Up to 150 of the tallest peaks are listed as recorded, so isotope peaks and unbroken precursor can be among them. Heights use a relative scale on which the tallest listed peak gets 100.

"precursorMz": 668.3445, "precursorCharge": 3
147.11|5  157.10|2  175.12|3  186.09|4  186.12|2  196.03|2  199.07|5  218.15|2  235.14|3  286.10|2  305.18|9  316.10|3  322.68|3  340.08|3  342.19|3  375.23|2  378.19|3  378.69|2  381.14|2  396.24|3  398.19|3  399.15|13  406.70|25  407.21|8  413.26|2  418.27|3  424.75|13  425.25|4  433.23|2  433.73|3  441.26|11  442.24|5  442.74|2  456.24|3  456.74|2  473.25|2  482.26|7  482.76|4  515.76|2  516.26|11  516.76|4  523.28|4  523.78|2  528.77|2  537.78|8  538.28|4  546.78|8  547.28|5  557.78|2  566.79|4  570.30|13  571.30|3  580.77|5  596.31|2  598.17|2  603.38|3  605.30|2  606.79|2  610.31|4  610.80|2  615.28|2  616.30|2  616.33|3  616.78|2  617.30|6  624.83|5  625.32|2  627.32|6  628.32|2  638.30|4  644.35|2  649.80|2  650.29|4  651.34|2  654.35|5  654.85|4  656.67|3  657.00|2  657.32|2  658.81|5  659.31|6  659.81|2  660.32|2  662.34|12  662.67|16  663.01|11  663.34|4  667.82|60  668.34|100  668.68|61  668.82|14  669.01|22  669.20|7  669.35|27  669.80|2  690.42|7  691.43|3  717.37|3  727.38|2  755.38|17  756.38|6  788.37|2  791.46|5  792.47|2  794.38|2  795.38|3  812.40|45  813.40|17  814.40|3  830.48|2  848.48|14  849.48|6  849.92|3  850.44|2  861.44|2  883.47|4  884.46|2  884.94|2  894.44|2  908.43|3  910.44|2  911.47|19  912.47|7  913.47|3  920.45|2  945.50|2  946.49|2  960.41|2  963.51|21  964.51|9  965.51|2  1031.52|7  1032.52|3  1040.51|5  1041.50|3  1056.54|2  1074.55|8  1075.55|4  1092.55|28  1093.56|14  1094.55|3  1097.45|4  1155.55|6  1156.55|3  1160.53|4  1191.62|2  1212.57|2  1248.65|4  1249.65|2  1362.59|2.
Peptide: RGQVEGQGVEDGTSK(+57.02)ISAK
How sure: fairly high
Could also be: none
Modified residues: carbamidomethylation on K15; Precursor error: +1.9 ppm; Backbone bonds with an ion: 16 of 18; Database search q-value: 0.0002; Precursor neutral mass: 2002.012 Da
Identified fragments: {"147.11": "y_1", "157.10": "int. GV", "186.09": "int. GQ", "218.15": "y_2", "305.18": "y_3", "342.19": "b_3", "378.19": "b_7^2+", "378.69": "b_7^2+ iso1", "396.24": "y_7^2+", "398.19": "b_8-NH3^2+", "406.70": "b_8^2+", "407.21": "b_8^2+ iso1", "413.26": "a_4", "418.27": "y_4", "424.75": "y_8^2+", "425.25": "y_8^2+ iso1", "441.26": "b_4", "456.24": "b_9^2+", "456.74": "b_9^2+ iso1", "473.25": "y_9-H2O^2+", "482.26": "y_9^2+", "482.76": "y_9^2+ iso1", "537.78": "y_10-H2O^2+", "538.28": "y_10-H2O^2+ iso1", "546.78": "y_10^2+", "547.28": "y_10^2+ iso1", "570.30": "b_5", "571.30": "b_5 iso1", "596.31": "y_11^2+", "603.38": "y_5", "606.79": "b_12^2+", "624.83": "y_12^2+", "625.32": "y_12^2+ iso1", "627.32": "b_6", "628.32": "b_6 iso1", "662.34": "prec-H2O^3+", "662.67": "prec-H2O^3+ iso1", "663.01": "prec-H2O^3+ iso2", "663.34": "prec-H2O^3+ iso3", "690.42": "y_6", "691.43": "y_6 iso1", "717.37": "y_14^2+", "727.38": "a_7", "755.38": "b_7", "756.38": "b_7 iso1", "791.46": "y_7", "792.47": "y_7 iso1", "795.38": "b_8-NH3", "812.40": "b_8", "813.40": "b_8 iso1", "814.40": "b_8 iso2", "830.48": "y_8-H2O", "848.48": "y_8", "849.48": "y_8 iso1", "849.92": "b_16^2+", "883.47": "a_9", "894.44": "b_9-NH3", "911.47": "b_9", "912.47": "b_9 iso1", "913.47": "b_9 iso2", "920.45": "b_18-NH3^2+", "945.50": "y_9-H2O", "946.49": "y_9-NH3", "963.51": "y_9", "964.51": "y_9 iso1", "965.51": "y_9 iso2", "1040.51": "b_10", "1041.50": "b_10 iso1", "1074.55": "y_10-H2O", "1075.55": "y_10-H2O iso1", "1092.55": "y_10", "1093.56": "y_10 iso1", "1094.55": "y_10 iso2", "1155.55": "b_11", "1156.55": "b_11 iso1", "1191.62": "y_11", "1212.57": "b_12", "1248.65": "y_12", "1249.65": "y_12 iso1"}

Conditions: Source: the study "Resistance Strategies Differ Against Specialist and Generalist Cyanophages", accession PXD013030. Sample details: organism: Synechococcus; treatment: cyanophage infection. Digestion was done with trypsin. Instrument used: Q Exactive. Fragmentation used: HCD.